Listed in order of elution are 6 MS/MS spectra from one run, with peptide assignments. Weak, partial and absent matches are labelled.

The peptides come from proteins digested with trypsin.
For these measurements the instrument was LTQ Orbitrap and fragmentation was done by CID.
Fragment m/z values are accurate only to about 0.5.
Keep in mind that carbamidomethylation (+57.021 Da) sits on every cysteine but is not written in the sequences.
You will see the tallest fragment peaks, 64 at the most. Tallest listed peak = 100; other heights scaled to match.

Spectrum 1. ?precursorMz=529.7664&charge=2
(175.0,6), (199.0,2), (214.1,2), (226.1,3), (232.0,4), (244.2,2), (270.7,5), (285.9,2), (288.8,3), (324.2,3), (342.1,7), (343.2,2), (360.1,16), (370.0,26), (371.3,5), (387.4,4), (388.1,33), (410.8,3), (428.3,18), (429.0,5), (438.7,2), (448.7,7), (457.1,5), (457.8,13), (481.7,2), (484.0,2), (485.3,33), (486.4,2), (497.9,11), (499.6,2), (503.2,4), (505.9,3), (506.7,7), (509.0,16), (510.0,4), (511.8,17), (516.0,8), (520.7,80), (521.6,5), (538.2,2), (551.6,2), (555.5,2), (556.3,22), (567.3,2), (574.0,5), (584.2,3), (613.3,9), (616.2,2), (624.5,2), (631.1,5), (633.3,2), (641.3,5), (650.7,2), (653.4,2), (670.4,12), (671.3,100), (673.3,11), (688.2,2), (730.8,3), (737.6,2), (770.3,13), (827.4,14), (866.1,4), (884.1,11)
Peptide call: ENGSPAQSLR
Chance of being right: 0.55
Alternatives: none close
Assignments:
175.0,y1
503.2,y4
671.3,y6
388.1,b4
485.3,b5
653.4,y6-H2O
226.1,b2-H2O
370.0,b4-H2O
538.2,b6-H2O
360.1,a4
556.3,b6 or y5-H2O
520.7,prec-H2O(2+)
486.4,b5 iso1

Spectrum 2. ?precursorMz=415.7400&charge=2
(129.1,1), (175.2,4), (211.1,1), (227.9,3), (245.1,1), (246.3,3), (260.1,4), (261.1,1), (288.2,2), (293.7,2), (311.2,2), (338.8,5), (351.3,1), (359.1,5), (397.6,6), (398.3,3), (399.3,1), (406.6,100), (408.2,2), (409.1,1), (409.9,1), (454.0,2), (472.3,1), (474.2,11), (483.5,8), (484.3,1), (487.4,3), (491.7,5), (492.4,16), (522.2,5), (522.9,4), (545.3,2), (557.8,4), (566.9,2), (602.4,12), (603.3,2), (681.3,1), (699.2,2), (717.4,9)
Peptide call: KVEDIAR
Chance of being right: 0.90
Alternatives: none close
Assignments:
175.2,y1
246.3,y2
359.1,y3
474.2,y4
406.6,prec-H2O(2+)

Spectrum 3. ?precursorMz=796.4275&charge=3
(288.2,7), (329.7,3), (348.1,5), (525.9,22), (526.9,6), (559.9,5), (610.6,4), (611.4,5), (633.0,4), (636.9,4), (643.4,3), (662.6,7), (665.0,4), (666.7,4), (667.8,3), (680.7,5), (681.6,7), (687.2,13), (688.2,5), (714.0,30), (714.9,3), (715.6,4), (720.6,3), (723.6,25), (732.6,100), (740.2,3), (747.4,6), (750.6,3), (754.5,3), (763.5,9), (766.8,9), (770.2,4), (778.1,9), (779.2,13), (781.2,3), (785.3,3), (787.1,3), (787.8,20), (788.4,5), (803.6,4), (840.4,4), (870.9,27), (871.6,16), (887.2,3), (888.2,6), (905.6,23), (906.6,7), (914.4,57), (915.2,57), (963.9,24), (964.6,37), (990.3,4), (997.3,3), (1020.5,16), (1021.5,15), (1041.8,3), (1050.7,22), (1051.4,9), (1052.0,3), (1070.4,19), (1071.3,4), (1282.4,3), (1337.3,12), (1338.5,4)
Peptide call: FTVLVSPHVNKDARDQYEIR
Chance of being right: 0.90
Alternatives: none close
Assignments:
288.2,y2
525.9,y8(2+)
870.9,y14(2+)
914.4,y15(2+)
963.9,y16(2+)
1020.5,y17(2+)
1070.4,y18(2+)
714.0,y18(3+)
348.1,b3
840.4,b15(2+)
905.6,y15-H2O(2+)
732.6,b19-H2O(3+)
1050.7,b18(2+) or y8

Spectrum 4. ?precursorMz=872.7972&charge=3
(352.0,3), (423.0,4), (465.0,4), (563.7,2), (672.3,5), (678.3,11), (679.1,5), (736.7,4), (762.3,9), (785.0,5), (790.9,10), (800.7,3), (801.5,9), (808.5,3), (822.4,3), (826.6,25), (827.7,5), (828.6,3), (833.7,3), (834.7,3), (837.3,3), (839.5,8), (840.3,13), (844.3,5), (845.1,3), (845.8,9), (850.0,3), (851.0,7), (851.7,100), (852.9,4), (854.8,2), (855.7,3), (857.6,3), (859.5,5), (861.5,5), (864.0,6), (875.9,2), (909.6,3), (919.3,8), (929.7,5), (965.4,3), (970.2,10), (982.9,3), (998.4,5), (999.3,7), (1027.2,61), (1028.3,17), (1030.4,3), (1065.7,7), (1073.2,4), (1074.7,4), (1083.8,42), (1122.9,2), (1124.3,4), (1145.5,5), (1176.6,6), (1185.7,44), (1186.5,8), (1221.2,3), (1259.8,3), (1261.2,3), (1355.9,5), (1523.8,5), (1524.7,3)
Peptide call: VM(+15.99)GFIGGTADKPAPITDKEAEAILR
Chance of being right: 0.99
Alternatives: none close
Assignments:
672.3,y6
801.5,y7
929.7,y8
1145.5,y10
1355.9,y12
1523.8,y14
762.3,y14(2+)
826.6,y15(2+)
970.2,y18(2+)
998.4,y19(2+)
1027.2,y20(2+)
1083.8,y21(2+)
1185.7,y23(2+)
790.9,y23(3+)
840.3,y24(3+)
965.4,b10
736.7,b15(2+)
1073.2,b21(2+)
678.3,b7 or y12(2+)
1524.7,y14 iso1

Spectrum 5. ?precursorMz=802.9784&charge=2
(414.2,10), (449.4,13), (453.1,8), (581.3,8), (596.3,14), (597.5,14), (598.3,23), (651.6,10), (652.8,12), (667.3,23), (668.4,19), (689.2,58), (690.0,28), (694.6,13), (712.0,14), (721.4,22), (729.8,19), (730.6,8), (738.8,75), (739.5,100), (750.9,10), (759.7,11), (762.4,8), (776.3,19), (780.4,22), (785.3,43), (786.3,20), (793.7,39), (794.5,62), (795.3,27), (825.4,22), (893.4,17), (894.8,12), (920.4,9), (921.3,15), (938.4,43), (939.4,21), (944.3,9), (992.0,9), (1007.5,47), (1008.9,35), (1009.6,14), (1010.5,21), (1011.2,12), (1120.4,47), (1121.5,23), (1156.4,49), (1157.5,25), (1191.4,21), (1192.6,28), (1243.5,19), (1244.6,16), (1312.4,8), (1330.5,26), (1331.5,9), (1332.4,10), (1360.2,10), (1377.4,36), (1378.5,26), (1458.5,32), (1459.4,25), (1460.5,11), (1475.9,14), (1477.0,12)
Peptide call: KVGEALNLLAFSSKK
Chance of being right: 0.99
Alternatives: none close
Assignments:
667.3,y6
780.4,y7
893.4,y8
1007.5,y9
1120.4,y10
1191.4,y11
1377.4,y13
689.2,y13(2+)
738.8,y14(2+)
414.2,b4
598.3,b6
825.4,b8
938.4,b9
1009.6,b10
1156.4,b11
1243.5,b12
1330.5,b13
1458.5,b14
581.3,b6-NH3
920.4,b9-H2O
921.3,b9-NH3
1312.4,b13-H2O
596.3,y5 or y11(2+)
729.8,b14(2+) or y14-H2O(2+)
793.7,prec-H2O(2+)
939.4,b9 iso1
1121.5,y10 iso1
1157.5,b11 iso1
1244.6,b12 iso1
1331.5,b13 iso1
1378.5,y13 iso1
1459.4,b14 iso1

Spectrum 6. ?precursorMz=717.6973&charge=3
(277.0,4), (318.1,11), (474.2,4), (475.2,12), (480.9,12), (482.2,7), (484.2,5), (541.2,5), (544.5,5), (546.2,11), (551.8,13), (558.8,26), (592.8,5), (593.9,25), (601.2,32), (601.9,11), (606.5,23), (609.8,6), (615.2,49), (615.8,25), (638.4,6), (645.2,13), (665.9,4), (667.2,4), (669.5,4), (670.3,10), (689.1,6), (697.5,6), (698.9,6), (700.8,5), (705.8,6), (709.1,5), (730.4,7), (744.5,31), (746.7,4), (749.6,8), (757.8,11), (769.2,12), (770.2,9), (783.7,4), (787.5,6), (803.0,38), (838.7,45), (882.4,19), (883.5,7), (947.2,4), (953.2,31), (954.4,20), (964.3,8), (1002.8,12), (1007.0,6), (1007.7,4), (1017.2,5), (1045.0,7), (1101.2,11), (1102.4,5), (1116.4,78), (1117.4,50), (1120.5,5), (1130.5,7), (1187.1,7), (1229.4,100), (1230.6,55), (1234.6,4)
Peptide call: none found